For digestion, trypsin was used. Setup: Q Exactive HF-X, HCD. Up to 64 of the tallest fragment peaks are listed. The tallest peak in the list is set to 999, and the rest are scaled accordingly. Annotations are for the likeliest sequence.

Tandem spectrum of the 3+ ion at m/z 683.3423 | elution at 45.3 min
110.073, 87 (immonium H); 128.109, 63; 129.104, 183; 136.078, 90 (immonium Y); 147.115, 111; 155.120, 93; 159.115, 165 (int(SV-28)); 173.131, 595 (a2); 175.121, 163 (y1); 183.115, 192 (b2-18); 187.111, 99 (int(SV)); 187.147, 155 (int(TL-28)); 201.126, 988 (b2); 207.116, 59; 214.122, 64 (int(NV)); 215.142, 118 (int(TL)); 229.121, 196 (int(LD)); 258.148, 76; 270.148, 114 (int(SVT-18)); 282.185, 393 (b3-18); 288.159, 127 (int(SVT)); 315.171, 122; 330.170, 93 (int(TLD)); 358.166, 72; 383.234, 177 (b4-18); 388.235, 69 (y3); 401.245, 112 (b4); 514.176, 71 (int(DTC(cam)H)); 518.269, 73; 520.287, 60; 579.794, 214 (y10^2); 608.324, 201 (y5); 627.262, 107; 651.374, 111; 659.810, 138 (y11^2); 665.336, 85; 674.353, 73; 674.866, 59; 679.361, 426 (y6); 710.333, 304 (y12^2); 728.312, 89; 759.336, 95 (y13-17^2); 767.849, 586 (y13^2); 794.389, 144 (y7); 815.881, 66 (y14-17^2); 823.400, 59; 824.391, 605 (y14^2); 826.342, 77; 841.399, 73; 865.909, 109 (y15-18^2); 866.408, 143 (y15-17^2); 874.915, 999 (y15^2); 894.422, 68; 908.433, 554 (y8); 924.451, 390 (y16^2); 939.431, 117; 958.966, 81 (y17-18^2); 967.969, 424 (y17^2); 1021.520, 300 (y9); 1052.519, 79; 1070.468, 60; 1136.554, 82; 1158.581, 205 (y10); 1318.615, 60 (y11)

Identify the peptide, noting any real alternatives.
LSVTLDTC(cam)HINDAGYNVR, secure

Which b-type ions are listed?
b2 and b4.

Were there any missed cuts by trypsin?
None were missed.

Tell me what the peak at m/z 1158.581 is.
The identity of the m/z 1158.581 peak is y10: the last 10 residues (HINDAGYNVR), charge 1+.

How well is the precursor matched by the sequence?
We calculate m/z 683.3337, so the error is +12.6 ppm.